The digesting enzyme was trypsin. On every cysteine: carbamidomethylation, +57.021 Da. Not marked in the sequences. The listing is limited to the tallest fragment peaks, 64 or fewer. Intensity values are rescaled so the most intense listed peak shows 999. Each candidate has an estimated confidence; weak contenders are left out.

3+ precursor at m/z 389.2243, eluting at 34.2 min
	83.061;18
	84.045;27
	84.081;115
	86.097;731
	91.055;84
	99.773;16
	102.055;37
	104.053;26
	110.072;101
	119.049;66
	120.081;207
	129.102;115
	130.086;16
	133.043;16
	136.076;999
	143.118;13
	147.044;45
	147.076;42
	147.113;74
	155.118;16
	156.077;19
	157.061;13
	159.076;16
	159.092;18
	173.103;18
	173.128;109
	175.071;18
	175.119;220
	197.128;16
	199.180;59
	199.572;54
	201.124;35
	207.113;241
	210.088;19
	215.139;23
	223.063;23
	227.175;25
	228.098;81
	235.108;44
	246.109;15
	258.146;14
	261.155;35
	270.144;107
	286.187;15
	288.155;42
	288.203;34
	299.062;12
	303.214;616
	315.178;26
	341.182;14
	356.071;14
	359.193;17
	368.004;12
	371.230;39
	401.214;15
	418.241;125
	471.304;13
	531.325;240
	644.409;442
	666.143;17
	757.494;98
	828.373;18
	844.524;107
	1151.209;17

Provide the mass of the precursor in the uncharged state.
The m/z less the proton mass (1.00728), all multiplied by 3, is 1164.651 Da.

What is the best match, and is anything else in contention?
YASSILLDKR (prob. 0.99)

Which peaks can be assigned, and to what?
136.08  imm Y
86.10  imm L/I
303.21  y(2)
644.41  y(5)
207.11  a(2)
531.33  y(4)
175.12  y(1)
418.24  y(3)
84.08  imm K-NH3
173.13  int SI-CO
844.52  y(7)
270.14  int SSI-H2O
757.49  y(6)
228.10  int ASS-H2O
199.18  int IL-CO
235.11  b(2)
147.08  int SS-CO
288.16  int SSI
201.12  int SI
227.18  int IL
175.07  int SS
359.19  int ASSI
159.08  int AS
286.19  y(2)-NH3
401.21  y(3)-NH3
246.11  int ASS
157.06  int SS-H2O

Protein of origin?
P53 inducible protein-related (A0A3Q0KQ23), residues 775 to 784.

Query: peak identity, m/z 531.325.
m/z 531.325 corresponds to y(4), i.e. the last 4 residues (LDKR), charge 1+.

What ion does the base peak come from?
The ion imm Y gives the peak at m/z 136.076; it corresponds to the immonium ion of tyrosine.

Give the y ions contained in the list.
y1, y2, y3, y4, y5, y6 and y7.